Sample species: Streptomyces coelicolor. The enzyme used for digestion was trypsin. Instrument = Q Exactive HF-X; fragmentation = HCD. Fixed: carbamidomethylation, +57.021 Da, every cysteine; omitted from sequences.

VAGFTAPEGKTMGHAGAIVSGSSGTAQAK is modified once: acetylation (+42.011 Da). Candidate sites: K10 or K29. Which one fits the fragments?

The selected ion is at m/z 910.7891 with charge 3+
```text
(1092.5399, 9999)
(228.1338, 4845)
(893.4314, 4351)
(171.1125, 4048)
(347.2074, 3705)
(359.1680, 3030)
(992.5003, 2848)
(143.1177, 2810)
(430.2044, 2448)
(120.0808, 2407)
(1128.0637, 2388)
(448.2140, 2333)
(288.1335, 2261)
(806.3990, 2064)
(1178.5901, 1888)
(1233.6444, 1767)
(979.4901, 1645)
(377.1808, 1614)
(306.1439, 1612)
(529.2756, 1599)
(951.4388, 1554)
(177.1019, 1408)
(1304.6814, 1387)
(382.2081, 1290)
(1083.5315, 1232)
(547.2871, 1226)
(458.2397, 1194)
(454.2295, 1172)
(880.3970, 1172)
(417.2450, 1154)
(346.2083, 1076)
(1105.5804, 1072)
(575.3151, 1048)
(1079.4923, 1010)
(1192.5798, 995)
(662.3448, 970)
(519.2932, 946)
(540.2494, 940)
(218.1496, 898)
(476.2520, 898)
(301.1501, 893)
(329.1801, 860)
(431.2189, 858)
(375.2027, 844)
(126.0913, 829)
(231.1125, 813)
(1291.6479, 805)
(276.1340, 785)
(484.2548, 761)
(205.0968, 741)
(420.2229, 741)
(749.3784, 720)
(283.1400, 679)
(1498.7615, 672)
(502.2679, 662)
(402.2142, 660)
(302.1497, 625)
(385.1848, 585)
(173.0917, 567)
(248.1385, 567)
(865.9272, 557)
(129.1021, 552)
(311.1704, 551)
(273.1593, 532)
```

What is seen for y9 at 806.3990, y10 at 893.4314 and y11 at 992.5003 fits K10 and does not fit K29. Site: K10. Peptide: VAGFTAPEGK(ac)TMGHAGAIVSGSSGTAQAK.

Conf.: very high
Peak identities:
y23^2 1092.5399
b3 228.1338
y10 893.4314
b2 171.1125
a4 347.2074
y11 992.5003
a2 143.1177
immonium F 120.0808
y24^2 1128.0637
internal GFT-H2O 288.1335
y9 806.3990
y25^2 1178.5901
y14 1233.6444
y21^2 979.4901
internal AGFT 377.1808
internal GFT 306.1439
b6-H2O 529.2756
internal GF-CO 177.1019
y15 1304.6814
b6 547.2871
b5-H2O 458.2397
internal PEGK(ac) 454.2295
y4 417.2450
y3 346.2083
y12 1105.5804
y6 575.3151
y7 662.3448
a6 519.2932
y2 218.1496
b5 476.2520
internal TAQ 301.1501
y3-NH3 329.1801
b4 375.2027
immonium K(ac)-NH3 126.0913
internal AGF 276.1340
internal GF 205.0968
y8 749.3784
internal TAQ-H2O 283.1400
y17 1498.7615
internal TA 173.0917
y19^2 865.9272
y1-H2O 129.1021